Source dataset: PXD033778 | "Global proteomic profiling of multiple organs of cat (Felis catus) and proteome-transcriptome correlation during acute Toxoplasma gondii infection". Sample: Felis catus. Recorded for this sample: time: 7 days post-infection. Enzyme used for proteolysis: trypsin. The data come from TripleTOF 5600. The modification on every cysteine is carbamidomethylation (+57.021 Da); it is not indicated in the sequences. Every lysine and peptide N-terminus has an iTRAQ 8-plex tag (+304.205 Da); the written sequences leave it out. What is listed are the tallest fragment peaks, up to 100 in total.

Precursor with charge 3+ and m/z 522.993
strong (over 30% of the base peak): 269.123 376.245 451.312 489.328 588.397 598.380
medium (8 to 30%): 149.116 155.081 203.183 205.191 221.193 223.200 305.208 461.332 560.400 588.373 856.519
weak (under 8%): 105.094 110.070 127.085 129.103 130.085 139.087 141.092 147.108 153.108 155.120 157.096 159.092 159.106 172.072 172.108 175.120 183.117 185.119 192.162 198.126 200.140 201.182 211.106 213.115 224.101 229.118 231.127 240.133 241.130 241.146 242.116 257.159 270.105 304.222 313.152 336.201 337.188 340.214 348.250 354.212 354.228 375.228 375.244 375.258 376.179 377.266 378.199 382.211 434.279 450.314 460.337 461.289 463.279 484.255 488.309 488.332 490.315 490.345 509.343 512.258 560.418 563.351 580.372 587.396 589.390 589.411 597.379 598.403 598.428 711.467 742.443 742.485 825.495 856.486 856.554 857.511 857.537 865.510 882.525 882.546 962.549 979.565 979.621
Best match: ALVPGNIFK [firm, 99%]
Mods: only the fixed ones
Chemical formula: C60[13C]14H123N17[15N]2O17
Calculated monoisotopic mass: 1565.9755 Da
Backbone bonds with an ion: 7 of 8
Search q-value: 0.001
Neutral mass: 1565.957 Da
Order taken from the database: G5-N6
Assigned peaks: int PG-CO = 127.085 | int PG = 155.081 | int PGN = 269.123 | intact tag = 305.208 | a1 = 348.250 | b1 = 376.245 | y1 = 451.312 | a2 = 461.332 | b2 = 489.328 | a3 = 560.400 | y2-H2O = 580.372 | b3 = 588.397 | y2 = 598.380 | y3 = 711.467 | b6 = 856.519 | y5 = 882.525 | y6-NH3 = 962.549